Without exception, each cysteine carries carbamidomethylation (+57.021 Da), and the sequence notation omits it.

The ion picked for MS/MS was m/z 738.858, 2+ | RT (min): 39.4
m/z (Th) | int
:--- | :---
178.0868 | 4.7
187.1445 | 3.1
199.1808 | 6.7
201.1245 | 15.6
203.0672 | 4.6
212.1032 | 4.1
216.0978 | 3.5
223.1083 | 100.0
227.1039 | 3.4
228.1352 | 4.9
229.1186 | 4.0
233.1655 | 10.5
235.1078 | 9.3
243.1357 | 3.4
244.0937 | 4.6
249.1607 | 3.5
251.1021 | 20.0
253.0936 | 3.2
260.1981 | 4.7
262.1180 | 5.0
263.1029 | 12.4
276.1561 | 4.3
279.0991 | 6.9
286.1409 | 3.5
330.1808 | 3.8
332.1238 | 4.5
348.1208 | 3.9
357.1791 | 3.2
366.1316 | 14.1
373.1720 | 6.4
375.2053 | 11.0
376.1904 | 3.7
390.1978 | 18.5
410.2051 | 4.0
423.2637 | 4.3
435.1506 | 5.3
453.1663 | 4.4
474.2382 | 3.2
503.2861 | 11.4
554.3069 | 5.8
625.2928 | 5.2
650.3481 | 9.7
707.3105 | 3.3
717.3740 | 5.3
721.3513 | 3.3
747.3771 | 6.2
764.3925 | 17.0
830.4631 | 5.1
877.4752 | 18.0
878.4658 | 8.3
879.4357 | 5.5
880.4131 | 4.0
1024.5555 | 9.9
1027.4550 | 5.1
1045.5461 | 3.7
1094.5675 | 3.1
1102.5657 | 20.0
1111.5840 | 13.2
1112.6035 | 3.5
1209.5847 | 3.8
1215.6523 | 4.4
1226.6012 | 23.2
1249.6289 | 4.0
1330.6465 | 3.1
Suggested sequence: SYDSFLNFLNEK
P(correct): 0.99
Mods: none
Molecular formula: C68H97N15O22
Calculated mass: 1475.6933 Da
Share of listed intensity explained: 64%
Bonds covered: 9 of 11
Observed mass: 1475.701 Da
Order not fixed by the main ion series: S1-Y2, E11-K12
Annotated peaks:
203.0672  internal-DS
216.0978  internal-NE-CO
223.1083  a_2
228.1352  internal-LN
235.1078  internal-SF
244.0937  internal-NE
251.1021  b_2
262.1180  internal-NF
276.1561  y_2
279.0991  internal-YD
348.1208  b_3-H2O
357.1791  internal-LNE
366.1316  b_3
373.1720  y_3-NH3
375.2053  internal-FLN
390.1978  y_3
435.1506  b_4-H2O
453.1663  b_4
503.2861  y_4
650.3481  y_5
747.3771  y_6-NH3
764.3925  y_6
877.4752  y_7
1024.5555  y_8
1094.5675  y_9-NH3
1111.5840  y_9
1209.5847  y_10-NH3
1226.6012  y_10

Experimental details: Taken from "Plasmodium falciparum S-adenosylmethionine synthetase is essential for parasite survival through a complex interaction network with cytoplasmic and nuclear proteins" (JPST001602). Sample conditions: organism: Plasmodium falciparum; strain: NF54; extract: streptavidin pull-down of biotinylated proteins; method: nanoLC-MS/MS Orbitrap Exploris 480 DDA positive mode. Digestion was done with trypsin. Ions fragmented via HCD.